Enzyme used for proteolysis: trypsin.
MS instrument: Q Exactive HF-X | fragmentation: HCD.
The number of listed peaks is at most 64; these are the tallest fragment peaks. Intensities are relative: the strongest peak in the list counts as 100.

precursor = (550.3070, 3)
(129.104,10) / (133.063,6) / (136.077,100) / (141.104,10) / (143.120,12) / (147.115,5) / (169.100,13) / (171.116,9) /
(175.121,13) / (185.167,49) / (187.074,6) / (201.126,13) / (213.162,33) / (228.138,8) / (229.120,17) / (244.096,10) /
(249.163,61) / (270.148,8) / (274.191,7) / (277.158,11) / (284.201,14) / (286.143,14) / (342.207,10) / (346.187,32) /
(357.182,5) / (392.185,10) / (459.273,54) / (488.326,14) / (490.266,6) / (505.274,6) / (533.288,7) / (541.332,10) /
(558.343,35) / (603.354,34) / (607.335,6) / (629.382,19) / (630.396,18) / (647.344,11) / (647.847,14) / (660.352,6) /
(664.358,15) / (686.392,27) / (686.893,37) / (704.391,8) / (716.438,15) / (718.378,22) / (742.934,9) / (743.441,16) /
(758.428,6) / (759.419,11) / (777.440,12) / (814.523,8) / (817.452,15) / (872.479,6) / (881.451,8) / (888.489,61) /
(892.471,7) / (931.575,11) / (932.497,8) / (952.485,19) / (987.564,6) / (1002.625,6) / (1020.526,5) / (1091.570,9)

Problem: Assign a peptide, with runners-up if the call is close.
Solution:
1) KAMYLGIDQAVIGNR, probability 0.99

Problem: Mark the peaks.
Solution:
136.077  Y immonium
459.273  y4
558.343  y5
346.187  y3
629.382  y6
664.358  b6
286.143  int. GID
175.121  y1
777.440  b7
1091.570  b10
892.471  b8
607.335  b5
357.182  int. IDQ
1020.526  b9
Probable second peptide in the scan: IVAVDLSEVR, charge 2, m/z 550.83; its peaks: b2 213.162, y2 274.191, b3 284.201, y4 490.266, y5 603.354, y6 718.378, y7 817.452, y8 888.489, y9 987.564